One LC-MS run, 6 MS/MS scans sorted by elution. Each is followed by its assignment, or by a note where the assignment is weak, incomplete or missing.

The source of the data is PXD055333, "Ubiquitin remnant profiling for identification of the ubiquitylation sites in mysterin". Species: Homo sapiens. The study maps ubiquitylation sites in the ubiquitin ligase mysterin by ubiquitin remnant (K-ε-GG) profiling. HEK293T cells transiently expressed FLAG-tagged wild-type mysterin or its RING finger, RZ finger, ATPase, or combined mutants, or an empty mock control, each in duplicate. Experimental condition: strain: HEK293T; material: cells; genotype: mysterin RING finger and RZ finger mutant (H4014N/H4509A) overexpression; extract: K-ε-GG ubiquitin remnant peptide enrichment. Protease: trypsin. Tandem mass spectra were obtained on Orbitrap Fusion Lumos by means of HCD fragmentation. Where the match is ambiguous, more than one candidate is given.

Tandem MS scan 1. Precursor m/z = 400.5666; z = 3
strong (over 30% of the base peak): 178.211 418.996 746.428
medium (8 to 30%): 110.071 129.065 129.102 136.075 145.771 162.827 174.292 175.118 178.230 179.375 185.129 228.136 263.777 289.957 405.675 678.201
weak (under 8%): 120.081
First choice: no reliable match

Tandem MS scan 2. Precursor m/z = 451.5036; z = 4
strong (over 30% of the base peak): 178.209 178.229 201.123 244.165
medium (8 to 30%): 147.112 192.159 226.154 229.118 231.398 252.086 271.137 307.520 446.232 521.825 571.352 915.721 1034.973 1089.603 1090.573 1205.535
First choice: unknown

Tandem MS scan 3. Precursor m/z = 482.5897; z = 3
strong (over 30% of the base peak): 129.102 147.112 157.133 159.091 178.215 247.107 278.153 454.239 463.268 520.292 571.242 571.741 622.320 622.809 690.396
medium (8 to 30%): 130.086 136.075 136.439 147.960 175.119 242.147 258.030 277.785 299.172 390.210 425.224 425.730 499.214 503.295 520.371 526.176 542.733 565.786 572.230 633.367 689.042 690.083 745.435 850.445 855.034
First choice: no peptide assigned

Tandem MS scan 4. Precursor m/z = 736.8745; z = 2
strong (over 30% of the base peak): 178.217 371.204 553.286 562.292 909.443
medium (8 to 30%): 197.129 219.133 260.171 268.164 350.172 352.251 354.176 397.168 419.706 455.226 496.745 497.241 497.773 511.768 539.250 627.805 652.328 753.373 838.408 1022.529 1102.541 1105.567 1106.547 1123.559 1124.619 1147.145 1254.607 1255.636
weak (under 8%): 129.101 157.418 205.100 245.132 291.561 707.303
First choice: unassigned

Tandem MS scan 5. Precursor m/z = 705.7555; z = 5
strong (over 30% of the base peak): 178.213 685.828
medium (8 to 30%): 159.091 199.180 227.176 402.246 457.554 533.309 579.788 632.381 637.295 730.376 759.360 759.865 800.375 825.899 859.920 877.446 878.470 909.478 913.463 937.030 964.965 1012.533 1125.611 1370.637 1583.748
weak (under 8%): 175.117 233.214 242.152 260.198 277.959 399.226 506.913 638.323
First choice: no peptide assigned

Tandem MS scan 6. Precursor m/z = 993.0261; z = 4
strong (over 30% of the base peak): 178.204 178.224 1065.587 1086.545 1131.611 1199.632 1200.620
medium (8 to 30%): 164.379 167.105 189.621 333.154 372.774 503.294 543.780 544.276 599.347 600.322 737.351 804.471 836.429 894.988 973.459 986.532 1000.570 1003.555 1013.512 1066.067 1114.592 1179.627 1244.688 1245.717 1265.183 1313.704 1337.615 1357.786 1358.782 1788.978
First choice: none found